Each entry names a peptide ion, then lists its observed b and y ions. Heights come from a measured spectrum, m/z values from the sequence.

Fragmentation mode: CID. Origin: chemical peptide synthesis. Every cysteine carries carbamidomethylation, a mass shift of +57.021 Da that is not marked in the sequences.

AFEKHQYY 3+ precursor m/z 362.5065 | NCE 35
182.081 46 y1
219.113 22 b2
307.158 3 b5(2+)
345.145 11 y2
369.682 4 y5(2+)
371.188 5 b6(2+)
434.203 94 y6(2+)
452.719 65 b7(2+)
473.203 3 y3
507.738 100 y7(2+)

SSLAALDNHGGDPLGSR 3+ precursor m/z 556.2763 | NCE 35
175.119 3 y1
265.158 5 y5(2+)
288.155 7 b3
319.172 2 y3
359.193 9 b4
430.230 6 b5
432.257 2 y4
448.223 3 y9(2+)
455.225 2 b9(2+)
483.736 2 b10(2+)
505.244 9 y10(2+)
512.246 2 b11(2+)
529.309 20 y5
543.314 6 b6
562.758 3 y11(2+)
569.760 2 b12(2+)
618.286 1 b13(2+)
619.300 49 y12(2+)
654.818 86 y13(2+)
658.341 2 b7
674.828 1 b14(2+)
690.337 100 y14(2+)
701.358 1 y7
746.855 51 b16(2+)
758.379 3 y8
790.395 2 y16(2+)
1138.512 1 b12

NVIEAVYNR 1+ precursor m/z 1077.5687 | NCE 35
327.203 3 b3
452.225 6 y3
456.245 6 b4
527.282 18 b5
551.294 5 y4
622.331 100 y5
626.351 14 b6
751.373 5 y6
789.414 5 b7
864.457 5 y7
903.457 1 b8
963.526 6 y8

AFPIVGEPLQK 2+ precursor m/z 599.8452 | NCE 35
429.250 3 b4
485.308 8 y4
490.792 100 y9(2+)
528.318 12 b5
585.340 3 b6
614.351 3 y5
671.372 17 y6
714.382 7 b7
770.441 6 y7
883.525 1 y8
980.578 5 y9
1052.578 3 b10

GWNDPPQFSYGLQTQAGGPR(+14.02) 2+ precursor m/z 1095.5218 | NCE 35
471.267 2 y5
599.326 1 y6
700.374 3 y7
795.342 2 b7
810.910 3 y15(2+)
828.432 4 y8
859.436 100 y16(2+)
916.950 6 y17(2+)
941.516 2 y9
942.410 6 b8
973.971 2 y18(2+)
998.538 9 y10
1029.443 2 b9
1067.011 1 y19(2+)
1161.601 5 y11
1192.506 4 b10
1248.633 10 y12
1249.527 2 b11
1362.611 2 b12
1395.702 5 y13
1490.670 2 b13
1620.813 3 y15
1717.866 3 y16

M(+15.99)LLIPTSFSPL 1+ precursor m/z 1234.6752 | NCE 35
374.211 3 b3
487.295 4 b4
685.395 2 b6
748.388 100 y7
772.427 3 b7
861.472 13 y8
919.496 17 b8
974.556 4 y9
1006.528 39 b9

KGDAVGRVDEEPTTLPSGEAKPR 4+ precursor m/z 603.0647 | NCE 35
236.156 3 y4(2+)
264.642 3 b6(2+)
272.172 6 y2
301.151 3 b3
329.188 5 y6(2+)
343.177 2 b10(3+)
372.704 6 y7(2+)
400.267 6 y3
418.542 2 b12(3+)
421.230 100 y8(2+)
449.741 15 b9(2+)
452.225 1 b13(3+)
471.256 17 b5
477.772 10 y9(2+)
504.595 1 y14(3+)
514.262 4 b10(2+)
523.602 1 b15(3+)
528.278 4 b6
542.937 1 y15(3+)
555.953 1 b16(3+)
578.820 16 y11(2+)
584.964 7 b17(3+)
627.346 10 y12(2+)
627.994 9 y17(3+)
646.985 7 b19(3+)
657.368 18 y6
670.664 1 b20(3+)
677.833 5 b13(2+)
680.024 3 y19(3+)
684.379 3 b7
691.867 3 y13(2+)
703.703 10 y20(3+)
713.362 2 b21(3+)
728.357 37 b14(2+)
742.045 8 y21(3+)
744.400 21 y7
745.713 11 b22(3+)
756.389 12 y14(2+)
761.052 76 y22(3+)
783.447 2 b8
784.899 87 b15(2+)
833.426 1 b16(2+)
841.453 80 y8
876.942 3 b17(2+)
898.474 1 b9
905.453 2 b18(2+)
954.537 2 y9
969.974 6 b19(2+)
1005.492 3 b20(2+)
1027.517 2 b10
1055.584 1 y10
1156.559 3 b11

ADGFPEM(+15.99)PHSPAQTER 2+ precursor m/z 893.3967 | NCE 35
391.161 2 b4
405.209 3 y3
533.268 1 y4
585.272 7 y10(2+)
604.305 2 y5
617.257 2 b6
698.320 41 y12(2+)
701.358 29 y6
764.292 8 b7
771.854 12 y13(2+)
788.390 26 y7
800.365 55 y14(2+)
806.341 2 b15(2+)
857.878 7 y15(2+)
861.345 100 b8
925.449 4 y8
998.404 9 b9
1022.501 53 y9
1085.436 17 b10
1169.537 7 y10
1298.579 4 y11
1395.632 14 y12
1611.674 6 b15